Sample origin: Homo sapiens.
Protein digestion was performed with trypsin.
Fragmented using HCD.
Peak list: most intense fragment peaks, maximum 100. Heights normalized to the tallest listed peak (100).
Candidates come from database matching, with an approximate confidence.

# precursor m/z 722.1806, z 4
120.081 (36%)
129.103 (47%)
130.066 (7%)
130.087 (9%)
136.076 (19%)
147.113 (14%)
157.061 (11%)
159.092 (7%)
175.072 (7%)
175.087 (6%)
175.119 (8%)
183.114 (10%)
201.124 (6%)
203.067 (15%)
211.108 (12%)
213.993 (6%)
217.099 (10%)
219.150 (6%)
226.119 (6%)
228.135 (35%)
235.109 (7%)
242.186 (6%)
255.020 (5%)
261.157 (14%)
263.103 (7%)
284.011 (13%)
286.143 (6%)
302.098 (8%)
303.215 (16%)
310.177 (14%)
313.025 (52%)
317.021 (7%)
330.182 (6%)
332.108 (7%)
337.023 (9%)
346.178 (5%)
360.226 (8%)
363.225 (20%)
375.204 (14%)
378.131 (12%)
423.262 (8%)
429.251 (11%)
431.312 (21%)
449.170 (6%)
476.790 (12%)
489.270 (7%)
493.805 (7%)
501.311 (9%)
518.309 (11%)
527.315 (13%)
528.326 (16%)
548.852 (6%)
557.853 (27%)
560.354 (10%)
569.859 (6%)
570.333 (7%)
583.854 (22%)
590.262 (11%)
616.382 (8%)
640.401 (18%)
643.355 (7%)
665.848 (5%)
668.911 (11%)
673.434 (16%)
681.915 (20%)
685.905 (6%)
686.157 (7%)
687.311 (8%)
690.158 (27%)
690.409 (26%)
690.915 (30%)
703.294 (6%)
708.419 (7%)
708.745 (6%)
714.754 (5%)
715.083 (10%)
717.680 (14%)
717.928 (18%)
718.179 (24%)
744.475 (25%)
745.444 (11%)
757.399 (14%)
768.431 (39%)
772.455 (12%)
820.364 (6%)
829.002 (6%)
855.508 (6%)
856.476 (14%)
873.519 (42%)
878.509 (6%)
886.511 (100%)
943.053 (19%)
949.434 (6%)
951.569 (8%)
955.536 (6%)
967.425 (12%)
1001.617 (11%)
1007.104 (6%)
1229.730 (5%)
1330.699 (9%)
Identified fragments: 129.10 [y1-H2O]; 130.09 [y1-NH3]; 136.08 [immonium Y]; 147.11 [y1]; 228.14 [int. VQ]; 242.19 [int. LK]; 303.22 [y2]; 363.23 [b6²⁺]; 431.31 [y3]; 476.79 [b8²⁺]; 501.31 [y8²⁺]; 518.31 [b9-H2O²⁺]; 527.32 [b9²⁺]; 548.85 [y9-H2O²⁺]; 557.85 [y9²⁺]; 560.35 [y4]; 583.85 [b10²⁺]; 640.40 [b11²⁺]; 673.43 [y5]; 681.92 [b12-H2O²⁺]; 690.92 [b12²⁺]; 708.42 [b6-NH3]; 714.75 [b18³⁺]; 715.08 [b18³⁺ M+1]; 717.68 [parent-H2O⁴⁺]; 717.93 [parent-NH3⁴⁺]; 718.18 [parent-NH3⁴⁺ M+1]; 744.48 [y6]; 772.46 [b13²⁺]; 829.00 [b14²⁺]; 855.51 [y7-H2O]; 873.52 [y7]; 886.51 [b15²⁺]; 943.05 [b16²⁺]; 1001.62 [y8]; 1007.10 [b17²⁺]; 1229.73 [y10]
Candidate peptides:
* RRAVIEVQTLITYIDLKEALEKRK - 99%
Modifications: none
Chemical formula: C129H225N37O37
Error: +2.5 ppm
Matched intensity: 51%
Protein: BAG family molecular chaperone regulator 5 (BAG5, Q9UL15)
Position in protein: 333-356
Protein's organism: Homo sapiens
Precursor neutral mass: 2884.693 Da
Residues the ladder does not order: R1-E6, V7-Q8